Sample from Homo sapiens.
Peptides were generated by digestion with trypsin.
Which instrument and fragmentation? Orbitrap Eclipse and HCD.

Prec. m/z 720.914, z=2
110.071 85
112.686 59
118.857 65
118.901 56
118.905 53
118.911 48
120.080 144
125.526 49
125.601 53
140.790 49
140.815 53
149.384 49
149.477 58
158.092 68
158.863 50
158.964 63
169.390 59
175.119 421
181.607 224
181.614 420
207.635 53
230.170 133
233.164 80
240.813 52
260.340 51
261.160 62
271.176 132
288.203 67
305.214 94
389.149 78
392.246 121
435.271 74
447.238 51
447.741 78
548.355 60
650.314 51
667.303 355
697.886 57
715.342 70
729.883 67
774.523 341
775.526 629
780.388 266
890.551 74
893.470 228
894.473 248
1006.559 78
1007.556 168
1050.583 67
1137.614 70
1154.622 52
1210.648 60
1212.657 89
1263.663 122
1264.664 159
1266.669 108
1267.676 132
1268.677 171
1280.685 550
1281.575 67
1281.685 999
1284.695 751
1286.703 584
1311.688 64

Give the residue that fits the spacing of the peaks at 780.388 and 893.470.
The gap equals 113.082 and corresponds to leucine or isoleucine (L/I), which has a residue mass of 113.084.

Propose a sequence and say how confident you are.
[TMTpro]-SC[Carbamidomethyl]DLLLFLR
Match probability: 99%

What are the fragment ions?
Imm-F 120.080 | y1-NH3 158.092 | y1 175.119 | y2-NH3 271.176 | y2 288.203 | cleaved tag 305.214 | int. C[Carbamidomethyl]DL 389.149 | b1 392.246 | y3 435.271 | y4 548.355 | b3 667.303 | y6 774.523 | b4 780.388 | b5 893.470 | b5+i 894.473 | b6 1006.559

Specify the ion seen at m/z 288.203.
The ion y2 accounts for m/z 288.203: the last 2 residues (LR), charge 1+.

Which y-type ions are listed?
y1, y2, y3, y4 and y6.

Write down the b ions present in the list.
b1, b3, b4, b5 and b6.

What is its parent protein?
Integrator complex assembly factor BRAT1 (BRAT1, Q6PJG6), residues 719 to 727.